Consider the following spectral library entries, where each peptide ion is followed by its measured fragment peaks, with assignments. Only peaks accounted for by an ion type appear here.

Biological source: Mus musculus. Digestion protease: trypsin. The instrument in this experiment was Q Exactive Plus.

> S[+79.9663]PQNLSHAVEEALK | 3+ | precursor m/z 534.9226
(759.425;100) y7
(587.778;40) b11-H3PO4²⁺
(688.390;38) y6
(605.827;36) y11²⁺
(661.342;32) y12-NH3²⁺
(479.254;25) y13³⁺
(295.139;18) b3-H3PO4
(373.682;18) b7-H3PO4²⁺
(502.267;13) parent-H3PO4³⁺
(623.299;12) b12-H3PO4²⁺
(589.318;11) y5
(523.257;11) b10-H3PO4²⁺
(548.808;7) y10²⁺
(409.201;7) b8-H3PO4²⁺
(147.113;6) y1
(460.280;5) y4
(260.196;4) y2
(129.102;3) y1-H2O
(130.086;3) y1-NH3
(331.234;3) y3
(330.131;3) internal-EEA
Reliability: confident, 99%